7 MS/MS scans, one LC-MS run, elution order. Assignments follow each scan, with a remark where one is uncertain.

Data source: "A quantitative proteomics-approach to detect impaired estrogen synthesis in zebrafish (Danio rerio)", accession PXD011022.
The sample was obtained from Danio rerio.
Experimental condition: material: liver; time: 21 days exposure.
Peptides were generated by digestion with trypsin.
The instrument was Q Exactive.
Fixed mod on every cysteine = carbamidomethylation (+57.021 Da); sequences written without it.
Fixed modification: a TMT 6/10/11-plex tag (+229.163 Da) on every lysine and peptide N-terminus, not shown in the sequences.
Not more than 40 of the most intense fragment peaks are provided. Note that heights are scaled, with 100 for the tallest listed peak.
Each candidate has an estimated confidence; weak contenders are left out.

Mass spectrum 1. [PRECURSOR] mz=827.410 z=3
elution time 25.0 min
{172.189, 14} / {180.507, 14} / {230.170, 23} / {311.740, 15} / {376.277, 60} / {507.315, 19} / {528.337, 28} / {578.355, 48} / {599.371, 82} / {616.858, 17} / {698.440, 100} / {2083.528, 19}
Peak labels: 376.277 (y1 +K), 507.315 (y2 +M), 578.355 (y3 +A), 528.337 (b3 +AQV), 599.371 (b4 +A), 698.440 (b5 +V), 230.170 (cleaved tag)
First choice: AQVAVVEGDDEQSSEEAMK
Match probability: 0.90
Other candidates: none in contention
Calculated mass: 2479.2154 Da; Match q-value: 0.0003; Neutral mass: 2479.208 Da

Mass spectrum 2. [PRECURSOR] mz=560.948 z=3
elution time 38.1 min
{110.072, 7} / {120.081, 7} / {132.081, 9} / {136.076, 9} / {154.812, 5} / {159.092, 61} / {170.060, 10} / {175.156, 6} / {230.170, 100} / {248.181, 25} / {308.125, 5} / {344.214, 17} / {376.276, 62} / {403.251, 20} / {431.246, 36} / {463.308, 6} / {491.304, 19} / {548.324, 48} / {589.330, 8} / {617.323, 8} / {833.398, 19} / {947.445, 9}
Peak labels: 376.276 (y1 +K), 491.304 (y2 +D), 548.324 (y3 +G), 344.214 (b1 +N), 431.246 (b2 +S), 617.323 (b3 +W), 833.398 (b5 +SE), 947.445 (b6 +N), 403.251 (a2), 589.330 (a3), 159.092 (immonium W), 230.170 (cleaved tag)
First choice: NSWSENWGDK
Match probability: 0.99
Other candidates: none in contention
Calculated mass: 1679.8309 Da; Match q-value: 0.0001; Neutral mass: 1679.822 Da

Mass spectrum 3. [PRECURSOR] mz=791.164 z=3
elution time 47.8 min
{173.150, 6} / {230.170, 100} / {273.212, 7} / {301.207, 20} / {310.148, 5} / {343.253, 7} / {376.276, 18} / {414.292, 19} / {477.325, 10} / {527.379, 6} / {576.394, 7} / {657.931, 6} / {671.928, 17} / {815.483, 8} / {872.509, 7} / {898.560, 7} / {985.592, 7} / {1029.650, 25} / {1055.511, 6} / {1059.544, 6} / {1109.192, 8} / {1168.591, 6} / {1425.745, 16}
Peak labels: 376.276 (y1 +K), 477.325 (y2 +T), 576.394 (y3 +V), 1029.650 (y8), 343.253 (b1 +I), 815.483 (b7), 872.509 (b8 +G), 985.592 (b9 +L), 671.928 (b10^2 +K), 898.560 (b15^2), 230.170 (cleaved tag)
First choice: IGTSGGIGLKPGTVVVTK
Match probability: 0.90
Other candidates: none in contention
Calculated mass: 2370.4819 Da; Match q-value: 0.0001; Neutral mass: 2370.470 Da
Probably mixed in: ALLECENFK (2+, m/z 791.43): 414.292 (b2), 527.379 (b3), 1055.511 (y6), 1059.544 (b7), 1168.591 (y7)

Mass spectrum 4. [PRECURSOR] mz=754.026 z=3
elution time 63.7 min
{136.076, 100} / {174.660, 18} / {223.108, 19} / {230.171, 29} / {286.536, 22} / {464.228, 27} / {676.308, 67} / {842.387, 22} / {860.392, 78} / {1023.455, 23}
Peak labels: 464.228 (y4), 676.308 (y6 +PD), 860.392 (b6), 1023.455 (b7 +Y), 842.387 (b6-H2O), 136.076 (immonium Y), 230.171 (cleaved tag)
First choice: DNQDGTYLVSYVPDMTGR
Match probability: 0.60
Other candidates: none in contention
Neutral mass: 2259.056 Da

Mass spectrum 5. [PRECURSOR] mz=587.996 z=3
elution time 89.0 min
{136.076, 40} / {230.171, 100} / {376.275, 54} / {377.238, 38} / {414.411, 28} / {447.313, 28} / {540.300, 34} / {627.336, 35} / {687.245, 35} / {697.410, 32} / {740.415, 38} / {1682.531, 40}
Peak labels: 376.275 (y1 +K), 447.313 (y2 +A), 697.410 (y4 +SY), 377.238 (b1 +F), 540.300 (b2 +Y), 627.336 (b3 +S), 740.415 (b4 +L), 136.076 (immonium Y), 230.171 (cleaved tag)
First choice: FYSLLDPSYAK
Match probability: 0.99
Other candidates: none in contention
Calculated mass: 1760.9755 Da; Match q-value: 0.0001; Neutral mass: 1760.966 Da

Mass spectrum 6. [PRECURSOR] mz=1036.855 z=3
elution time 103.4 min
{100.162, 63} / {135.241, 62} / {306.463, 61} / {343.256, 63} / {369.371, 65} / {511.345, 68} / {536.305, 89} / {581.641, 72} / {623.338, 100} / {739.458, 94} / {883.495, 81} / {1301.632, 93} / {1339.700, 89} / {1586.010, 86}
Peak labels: 536.305 (y2 +CK), 623.338 (y3 +S), 883.495 (y5 +LF), 1301.632 (y9), 343.256 (b1 +L), 511.345 (b3 +PA), 739.458 (b5 +VE), 1339.700 (b10)
First choice: LPAVEVQEEDPGNSLSMAELFSCK
Match probability: 0.90
Other candidates: none in contention
Calculated mass: 3107.5561 Da; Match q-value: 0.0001; Neutral mass: 3107.543 Da

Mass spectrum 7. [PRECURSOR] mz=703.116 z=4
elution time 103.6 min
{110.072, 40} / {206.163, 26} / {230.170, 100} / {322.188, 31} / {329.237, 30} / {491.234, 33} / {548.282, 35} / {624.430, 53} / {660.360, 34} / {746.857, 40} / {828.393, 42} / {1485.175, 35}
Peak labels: 322.188 (y2 +FR), 548.282 (y4 +PE), 660.360 (b4), 746.857 (b11^2), 828.393 (b12^2 +Y), 491.234 (b7-H2O^2), 110.072 (immonium H), 230.170 (cleaved tag)
First choice: MIADDHSLNHEYLPILGLPEFR
Match probability: 0.60
Other candidates: none in contention
Neutral mass: 2808.435 Da